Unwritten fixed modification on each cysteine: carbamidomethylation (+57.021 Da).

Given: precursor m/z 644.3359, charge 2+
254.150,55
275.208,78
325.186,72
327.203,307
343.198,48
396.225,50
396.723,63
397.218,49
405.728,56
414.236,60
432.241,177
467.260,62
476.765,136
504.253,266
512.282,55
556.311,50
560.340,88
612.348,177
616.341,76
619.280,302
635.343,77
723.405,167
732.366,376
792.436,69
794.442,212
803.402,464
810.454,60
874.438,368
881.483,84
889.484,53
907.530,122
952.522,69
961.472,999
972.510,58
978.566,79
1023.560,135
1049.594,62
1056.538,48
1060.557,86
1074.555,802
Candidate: NVLSAALDSQNR
Confidence: confident, 99%
PTMs: none
Elemental formula: C52H90N18O20
Calculated monoisotopic mass: 1286.6579 Da
Explained intensity: 63%
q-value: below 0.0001
From protein: Lipoprotein (MXAN_2188, Q1DAB2)
Protein positions: 350-361
Species: Myxococcus xanthus
Neutral mass: 1286.657 Da
Fragment assignments:
504.253  y(4)
619.280  y(5) +D
732.366  y(6) +L
803.402  y(7) +A
874.438  y(8) +A
961.472  y(9) +S
1074.555  y(10) +L
327.203  b(3) +NVL
414.236  b(4) +S
556.311  b(6) +AA
1056.538  y(10)-H2O
396.225  b(4)-H2O
467.260  b(5)-H2O
343.198  internal LSAA
Apparently also in the isolation window: RIVNEPTAAALAYGLDKK (3+), giving y(2) 275.208, y(5) 560.340, b(5) 612.348, y(6) 723.405, y(7) 794.442, b(8) 881.483, y(8) 907.530, b(9) 952.522, y(9) 978.566, b(10) 1023.560, y(10) 1049.594

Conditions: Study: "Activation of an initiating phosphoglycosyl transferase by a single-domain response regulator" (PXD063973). The sample under study is from Myxococcus xanthus DK 1622. The sample: strain: DK1622 background; material: cells. Protease: trypsin. Instrument and fragmentation method: Orbitrap Exploris 480, HCD.